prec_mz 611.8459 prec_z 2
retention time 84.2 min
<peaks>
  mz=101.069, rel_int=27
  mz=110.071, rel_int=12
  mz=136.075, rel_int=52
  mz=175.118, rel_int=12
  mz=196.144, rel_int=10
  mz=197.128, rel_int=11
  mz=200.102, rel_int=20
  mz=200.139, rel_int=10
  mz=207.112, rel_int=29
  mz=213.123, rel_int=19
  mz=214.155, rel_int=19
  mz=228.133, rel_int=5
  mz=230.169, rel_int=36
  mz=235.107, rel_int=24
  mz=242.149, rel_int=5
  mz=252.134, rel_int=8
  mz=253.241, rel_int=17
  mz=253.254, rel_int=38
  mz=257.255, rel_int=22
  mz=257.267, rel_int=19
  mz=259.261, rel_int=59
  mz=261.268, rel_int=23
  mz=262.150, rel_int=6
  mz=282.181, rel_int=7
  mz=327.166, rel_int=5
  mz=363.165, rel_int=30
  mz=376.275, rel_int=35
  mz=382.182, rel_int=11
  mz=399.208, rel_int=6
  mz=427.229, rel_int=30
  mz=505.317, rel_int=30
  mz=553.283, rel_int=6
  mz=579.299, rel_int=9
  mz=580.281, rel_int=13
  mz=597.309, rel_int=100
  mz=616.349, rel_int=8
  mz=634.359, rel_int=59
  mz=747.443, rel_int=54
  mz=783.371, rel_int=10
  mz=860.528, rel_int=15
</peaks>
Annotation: y1 +K[+229.1629] 376.275, y2 +E 505.317, y3 +E 634.359, y4 +I 747.443, y5 +I 860.528, b2 +YA 235.107, b3 +Q 363.165, y3-H2O 616.349, a2 207.112, immonium Q 101.069, immonium Y 136.075, whole tag 230.169
Potential peptides:
* YAQIIEEK[+229.1629] [99%]
Modified residues: a TMT 6/10/11-plex tag on K8
Chemical formula: C53[13C]4H92N11[15N]O17
Precursor mass error: -2.9 ppm
Backbone bonds with an ion: 6 of 7
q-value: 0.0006
Observed mass: 1221.677 Da
Order not fixed by the main ion series: Y1-A2

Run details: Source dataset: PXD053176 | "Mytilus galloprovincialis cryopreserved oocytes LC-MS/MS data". The sample was prepared from Mytilus galloprovincialis. Conditions of this sample: material: oocytes; multiplexed conditions: seawater control, DMSO 1.5 M, ethylene glycol 1.5 M, each cryoprotectant with flash freezing or monitored slow freezing; fraction: 1. Protease for the digest: trypsin. Which instrument? LTQ Orbitrap Elite.